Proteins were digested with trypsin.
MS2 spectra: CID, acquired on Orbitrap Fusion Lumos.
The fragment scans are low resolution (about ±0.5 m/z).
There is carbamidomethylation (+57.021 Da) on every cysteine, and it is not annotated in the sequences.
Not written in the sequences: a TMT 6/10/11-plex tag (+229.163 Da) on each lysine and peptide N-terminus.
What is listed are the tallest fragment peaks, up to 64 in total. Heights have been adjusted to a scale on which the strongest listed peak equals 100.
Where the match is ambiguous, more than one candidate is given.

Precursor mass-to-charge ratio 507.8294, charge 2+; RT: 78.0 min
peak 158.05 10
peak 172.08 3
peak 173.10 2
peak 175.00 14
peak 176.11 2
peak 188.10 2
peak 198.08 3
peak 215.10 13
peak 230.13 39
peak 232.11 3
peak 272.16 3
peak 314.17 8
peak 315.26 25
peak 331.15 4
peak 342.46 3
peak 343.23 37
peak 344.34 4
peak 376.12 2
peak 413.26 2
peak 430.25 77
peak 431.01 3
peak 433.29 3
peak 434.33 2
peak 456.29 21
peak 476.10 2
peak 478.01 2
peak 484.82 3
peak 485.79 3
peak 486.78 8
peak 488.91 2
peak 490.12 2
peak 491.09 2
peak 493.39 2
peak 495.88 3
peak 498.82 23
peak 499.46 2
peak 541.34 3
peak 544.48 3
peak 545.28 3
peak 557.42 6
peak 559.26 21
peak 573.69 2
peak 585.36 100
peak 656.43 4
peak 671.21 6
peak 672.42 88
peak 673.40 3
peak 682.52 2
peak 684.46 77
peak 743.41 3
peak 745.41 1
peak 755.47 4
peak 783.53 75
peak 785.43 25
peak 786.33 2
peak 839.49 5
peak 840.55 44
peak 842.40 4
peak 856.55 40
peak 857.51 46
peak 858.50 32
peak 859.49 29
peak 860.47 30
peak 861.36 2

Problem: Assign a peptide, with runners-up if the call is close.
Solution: {"ILEVVGR": "firm, 99%"}

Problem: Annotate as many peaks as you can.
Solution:
585.36 b_3
672.42 y_6
684.46 b_4
430.25 y_4
783.53 b_5
840.55 b_6
343.23 b_1
315.26 a_1
498.82 precursor-18^2
456.29 b_2
559.26 y_5
175.00 y_1
215.10 y_2-17
158.05 y_1-17
314.17 y_3-17
557.42 a_3
331.15 y_3
656.43 a_4
755.47 a_5
673.40 y_6 M+1
232.11 y_2
541.34 y_5-18
413.26 y_4-17

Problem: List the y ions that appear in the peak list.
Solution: y1, y2, y3, y4, y5 and y6.

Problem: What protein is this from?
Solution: DNA mismatch repair protein Mlh1 (MLH1, P40692), residues 176 to 182.

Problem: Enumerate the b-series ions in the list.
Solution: b1, b2, b3, b4, b5 and b6.